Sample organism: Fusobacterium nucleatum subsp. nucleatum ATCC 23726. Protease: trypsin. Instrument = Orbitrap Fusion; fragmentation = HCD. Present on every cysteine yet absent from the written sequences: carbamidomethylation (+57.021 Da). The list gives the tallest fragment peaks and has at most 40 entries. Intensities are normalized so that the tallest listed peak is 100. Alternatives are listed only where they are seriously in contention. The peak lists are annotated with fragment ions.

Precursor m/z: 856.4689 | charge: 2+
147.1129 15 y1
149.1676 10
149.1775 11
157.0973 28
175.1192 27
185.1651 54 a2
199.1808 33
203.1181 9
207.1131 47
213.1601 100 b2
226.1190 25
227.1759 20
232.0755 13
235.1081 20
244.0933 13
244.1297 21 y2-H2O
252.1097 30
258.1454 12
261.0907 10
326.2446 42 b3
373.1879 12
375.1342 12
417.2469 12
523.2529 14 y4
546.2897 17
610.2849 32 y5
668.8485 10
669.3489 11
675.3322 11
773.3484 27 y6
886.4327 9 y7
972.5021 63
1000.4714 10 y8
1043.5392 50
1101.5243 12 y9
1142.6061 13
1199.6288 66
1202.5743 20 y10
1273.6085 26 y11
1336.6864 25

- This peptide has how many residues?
  The peptide is 15 residues long.

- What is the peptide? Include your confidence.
  IVLIATTNLYSNFDK
P(correct): 0.99
Looks chimeric with: GVSFMENVCGFHGVAPTVEELER [z=3] - b2 157.0973, y1 175.1192, y3 417.2469, y4 546.2897, y5 675.3322, y8 972.5021, y9 1043.5392, y10 1142.6061, y11 1199.6288, y12 1336.6864